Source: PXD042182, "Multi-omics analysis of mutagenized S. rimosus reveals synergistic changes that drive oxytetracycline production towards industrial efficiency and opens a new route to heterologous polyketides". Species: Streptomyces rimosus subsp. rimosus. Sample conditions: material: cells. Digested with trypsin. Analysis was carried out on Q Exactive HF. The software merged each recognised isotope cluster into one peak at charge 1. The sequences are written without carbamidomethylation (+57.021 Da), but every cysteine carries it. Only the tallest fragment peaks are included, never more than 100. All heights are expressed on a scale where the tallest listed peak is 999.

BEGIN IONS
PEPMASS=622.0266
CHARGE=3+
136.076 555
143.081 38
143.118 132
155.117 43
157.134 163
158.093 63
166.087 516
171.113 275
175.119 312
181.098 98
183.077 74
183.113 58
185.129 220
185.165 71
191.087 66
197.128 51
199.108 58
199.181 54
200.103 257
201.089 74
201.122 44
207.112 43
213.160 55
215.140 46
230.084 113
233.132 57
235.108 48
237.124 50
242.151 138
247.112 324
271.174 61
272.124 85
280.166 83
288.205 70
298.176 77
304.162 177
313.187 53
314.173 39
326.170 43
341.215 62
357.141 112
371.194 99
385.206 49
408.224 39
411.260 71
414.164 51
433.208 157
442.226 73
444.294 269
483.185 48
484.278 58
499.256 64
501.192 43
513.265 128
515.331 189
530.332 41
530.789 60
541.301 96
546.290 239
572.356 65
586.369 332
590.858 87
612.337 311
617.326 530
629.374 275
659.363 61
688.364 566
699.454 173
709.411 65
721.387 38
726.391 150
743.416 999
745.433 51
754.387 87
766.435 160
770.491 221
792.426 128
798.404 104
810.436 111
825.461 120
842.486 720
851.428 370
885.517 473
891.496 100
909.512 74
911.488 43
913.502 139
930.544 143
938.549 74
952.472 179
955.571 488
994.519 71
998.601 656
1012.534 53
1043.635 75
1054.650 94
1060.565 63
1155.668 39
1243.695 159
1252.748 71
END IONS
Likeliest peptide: VAAELGAPTVLVNNAGVLR
Est. probability: 99%
Formula: C82H142N24O25; Precursor error: +0.1 ppm; Matched intensity: 37%; Cleavages seen: 15 of 18; Observed mass: 1863.058 Da; Residues whose order the peaks leave open: V1-A2, P8-T9, G16-V17
Fragment ions:
- 175.119: y1
- 288.205: y2
- 444.294: y4
- 515.331: y5
- 629.374: y6
- 743.416: y7
- 842.486: y8
- 955.571: y9
- 1252.748: y12
- 171.113: b2
- 242.151: b3
- 371.194: b4
- 484.278: b5
- 541.301: b6
- 612.337: b7
- 810.436: b9
- 909.512: b10
- 158.093: y1-NH3
- 271.174: y2-NH3
- 726.391: y7-NH3
- 825.461: y8-NH3
- 938.549: y9-NH3
- 792.426: b9-H2O
- 891.496: b10-H2O
- 143.118: a2
- 272.124: AAE internal
- 280.166: PTV-H2O internal
- 298.176: PTV internal
- 314.173: AEL internal
- 385.206: AAEL internal
- 411.260: PTVL internal